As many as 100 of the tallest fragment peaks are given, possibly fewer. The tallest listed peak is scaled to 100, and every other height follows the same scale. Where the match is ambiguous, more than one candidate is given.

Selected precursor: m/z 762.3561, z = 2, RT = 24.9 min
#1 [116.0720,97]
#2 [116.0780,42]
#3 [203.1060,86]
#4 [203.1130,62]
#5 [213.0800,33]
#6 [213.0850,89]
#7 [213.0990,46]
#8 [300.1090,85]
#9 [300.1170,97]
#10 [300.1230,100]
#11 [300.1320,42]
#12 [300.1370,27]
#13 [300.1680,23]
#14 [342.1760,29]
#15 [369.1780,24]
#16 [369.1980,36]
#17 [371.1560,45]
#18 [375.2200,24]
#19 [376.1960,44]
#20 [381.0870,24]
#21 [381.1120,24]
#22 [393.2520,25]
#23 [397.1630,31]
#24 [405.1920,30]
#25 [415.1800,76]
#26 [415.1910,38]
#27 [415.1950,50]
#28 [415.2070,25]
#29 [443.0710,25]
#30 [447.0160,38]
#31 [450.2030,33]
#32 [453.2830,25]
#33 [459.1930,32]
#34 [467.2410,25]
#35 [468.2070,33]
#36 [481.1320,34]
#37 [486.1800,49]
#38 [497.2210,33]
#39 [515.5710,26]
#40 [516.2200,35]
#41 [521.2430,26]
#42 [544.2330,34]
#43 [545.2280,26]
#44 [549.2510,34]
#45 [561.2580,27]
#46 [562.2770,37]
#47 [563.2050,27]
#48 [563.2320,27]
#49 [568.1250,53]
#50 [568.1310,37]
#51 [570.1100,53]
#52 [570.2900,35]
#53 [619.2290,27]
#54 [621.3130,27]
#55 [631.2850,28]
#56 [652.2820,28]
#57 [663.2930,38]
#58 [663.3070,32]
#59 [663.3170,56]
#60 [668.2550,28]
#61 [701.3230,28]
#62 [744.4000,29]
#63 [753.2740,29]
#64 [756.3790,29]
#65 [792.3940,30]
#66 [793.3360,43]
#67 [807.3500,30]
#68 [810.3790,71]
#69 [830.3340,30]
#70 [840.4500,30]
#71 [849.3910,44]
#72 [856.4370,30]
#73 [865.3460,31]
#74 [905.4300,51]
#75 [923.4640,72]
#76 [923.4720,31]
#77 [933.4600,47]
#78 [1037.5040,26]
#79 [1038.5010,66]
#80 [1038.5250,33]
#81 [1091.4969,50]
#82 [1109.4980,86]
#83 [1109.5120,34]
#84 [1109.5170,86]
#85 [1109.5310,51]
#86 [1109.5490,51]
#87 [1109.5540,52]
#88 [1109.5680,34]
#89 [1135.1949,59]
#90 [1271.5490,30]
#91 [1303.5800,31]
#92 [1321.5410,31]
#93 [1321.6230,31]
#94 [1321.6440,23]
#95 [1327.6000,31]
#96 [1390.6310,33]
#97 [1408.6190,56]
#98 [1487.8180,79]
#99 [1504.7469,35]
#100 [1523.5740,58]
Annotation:
- 116.0720: y1
- 203.1060: y2
- 300.1170: y3-18
- 371.1560: internal APDS
- 415.1800: y4
- 468.2070: y5-18
- 663.3070: b6
- 793.3360: b7-17
- 810.3790: b7
- 923.4640: b8
- 1038.5010: b9
- 1091.4969: b10-18
- 1109.5310: b10
- 1303.5800: b12-18
- 1321.6230: b12
- 1390.6310: b13-18
- 1408.6190: b13
ID: DKGQSFFIDAPDSP
P(correct): 99%
Modified residues: none
Molecular formula: C68H98N16O24
Calculated mass: 1522.6940 Da
Mass error: +2.4 ppm
Share of listed intensity explained: 23%
Cleavages seen: 7 of 13
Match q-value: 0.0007
Protein match: Cytosolic Fe-S cluster assembly factor NUBP1 (NUBP1, P53384)
Species: Homo sapiens
Observed mass: 1522.698 Da
Residues whose order the peaks leave open: D1-F6, P11-D12

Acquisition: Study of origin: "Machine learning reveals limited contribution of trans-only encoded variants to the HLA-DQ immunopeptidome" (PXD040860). Species: Homo sapiens. Conditions of this sample: run type: fraction series; strain: IHW09084; material: HLA-homozygous B lymphoblastoid cells; medium: RPMI with 15% fetal bovine serum and sodium pyruvate; extract: HLA-DQ-bound peptides (SPVL3 antibody affinity eluate); fraction: RP-HPLC fraction 21. Was there a digestion step? No, the peptides were measured without protease treatment. Instrument of acquisition: TripleTOF 5600.